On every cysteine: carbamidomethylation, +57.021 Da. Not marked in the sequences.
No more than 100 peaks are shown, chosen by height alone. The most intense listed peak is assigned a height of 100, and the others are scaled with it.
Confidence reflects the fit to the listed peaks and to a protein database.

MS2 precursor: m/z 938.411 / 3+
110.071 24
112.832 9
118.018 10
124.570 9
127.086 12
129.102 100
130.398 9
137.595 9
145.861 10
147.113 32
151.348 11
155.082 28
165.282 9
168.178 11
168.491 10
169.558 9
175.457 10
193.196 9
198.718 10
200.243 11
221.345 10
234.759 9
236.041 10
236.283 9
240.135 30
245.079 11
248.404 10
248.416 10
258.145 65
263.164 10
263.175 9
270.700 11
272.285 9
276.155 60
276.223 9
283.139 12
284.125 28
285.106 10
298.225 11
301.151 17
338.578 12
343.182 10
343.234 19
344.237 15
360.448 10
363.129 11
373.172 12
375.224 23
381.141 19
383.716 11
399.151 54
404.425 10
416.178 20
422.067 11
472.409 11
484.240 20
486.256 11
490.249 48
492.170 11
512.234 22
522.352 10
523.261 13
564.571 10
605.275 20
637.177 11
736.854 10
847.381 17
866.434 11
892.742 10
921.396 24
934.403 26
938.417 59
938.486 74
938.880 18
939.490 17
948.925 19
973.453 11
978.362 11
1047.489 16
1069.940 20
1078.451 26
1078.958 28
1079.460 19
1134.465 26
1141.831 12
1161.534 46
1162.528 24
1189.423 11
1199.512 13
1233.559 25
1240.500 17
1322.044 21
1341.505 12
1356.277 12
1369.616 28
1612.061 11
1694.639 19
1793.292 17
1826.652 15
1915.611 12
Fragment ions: 147.113 = y1+ +K; 276.155 = y2+ +E; 375.224 = y3+ +V; 490.249 = y4+ +D; 605.275 = y5+ +D; 847.381 = y7+ +NQ; 934.403 = y8+ +S; 1047.489 = y9+ +L; 1161.534 = y10+ +N; 1369.616 = y12+ +HA; 948.925 = y17++; 1078.451 = y20++ +SGD; 1199.512 = y22++ +LE; 301.151 = b2+ +[Carbamyl]-KE; 416.178 = b3+ +D; 373.172 = b6++ +LES; 129.102 = y1-H2O+; 258.145 = y2-H2O+; 1069.940 = y20-NH3++; 1134.465 = y21-NH3++; 283.139 = b2-H2O+; 284.125 = b2-NH3+; 399.151 = b3-NH3+; 512.234 = b4-NH3+; 245.079 = int ED; 110.071 = immonium H; 1078.958 = y20++ M+1; 1079.460 = y20++ M+2; 1162.528 = y10+ M+1
Putative peptide: [Carbamyl]-KEDLESGDGNNNQHANLSNQDDVEK - almost certain
Modifications: carbamylation on the N-terminus | Precursor neutral mass: 2812.211 Da

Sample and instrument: Sample source (organism): Homo sapiens. Experimental condition: clinical group: histologically normal; time: adult; material: testis; extract: basic reversed-phase peptide fractionation; method: basic reversed-phase fractionation, LTQ Orbitrap Elite; fraction: 09. Proteolytic enzyme: trypsin. Peptides were fragmented with HCD.